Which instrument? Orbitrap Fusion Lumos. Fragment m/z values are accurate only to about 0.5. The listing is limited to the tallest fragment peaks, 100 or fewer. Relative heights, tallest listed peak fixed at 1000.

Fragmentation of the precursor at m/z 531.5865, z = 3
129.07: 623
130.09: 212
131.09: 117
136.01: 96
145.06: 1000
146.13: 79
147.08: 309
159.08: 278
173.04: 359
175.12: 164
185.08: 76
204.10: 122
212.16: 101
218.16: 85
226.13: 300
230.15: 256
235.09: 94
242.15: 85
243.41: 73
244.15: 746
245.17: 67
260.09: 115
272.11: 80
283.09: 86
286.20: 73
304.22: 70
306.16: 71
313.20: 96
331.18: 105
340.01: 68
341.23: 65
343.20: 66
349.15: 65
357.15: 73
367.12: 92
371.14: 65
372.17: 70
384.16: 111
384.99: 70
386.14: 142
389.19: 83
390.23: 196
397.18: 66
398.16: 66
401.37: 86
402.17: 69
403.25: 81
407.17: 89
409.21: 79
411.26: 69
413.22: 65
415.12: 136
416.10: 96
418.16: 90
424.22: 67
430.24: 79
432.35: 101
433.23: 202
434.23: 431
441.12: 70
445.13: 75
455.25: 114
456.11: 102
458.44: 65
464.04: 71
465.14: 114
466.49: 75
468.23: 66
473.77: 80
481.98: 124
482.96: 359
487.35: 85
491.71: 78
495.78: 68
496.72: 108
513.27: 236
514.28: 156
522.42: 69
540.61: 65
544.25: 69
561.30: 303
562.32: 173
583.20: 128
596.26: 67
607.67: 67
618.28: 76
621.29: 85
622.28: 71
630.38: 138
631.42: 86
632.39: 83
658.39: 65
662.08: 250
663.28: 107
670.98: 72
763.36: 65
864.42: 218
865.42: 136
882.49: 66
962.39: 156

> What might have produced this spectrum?
TASAATKPHS[Phospho]PGYPK (99%)

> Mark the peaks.
m/z 145.06: a2
m/z 244.15: y2
m/z 129.07: y1-H2O
m/z 482.96: b14 3+
m/z 173.04: b2
m/z 147.08: y1
m/z 561.30: y5
m/z 226.13: y2-H2O
m/z 864.42: y8-H3PO4
m/z 433.23: b9 2+ or y7 2+
m/z 962.39: y8
m/z 630.38: y6-H3PO4
m/z 481.98: y8 2+
m/z 204.10: y3 2+
m/z 260.09: b3
m/z 384.16: b5-H2O or y7-H3PO4 2+
m/z 496.72: y9-H3PO4 2+
m/z 331.18: b4
m/z 136.01: immonium Y
m/z 407.17: y3
m/z 389.19: y3-H2O
m/z 618.28: y12-H3PO4 2+
m/z 544.25: y5-NH3
m/z 596.26: y10 2+

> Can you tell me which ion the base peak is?
What appears at m/z 145.06 is a2, namely the first 2 residues (TA), charge 1+, minus CO.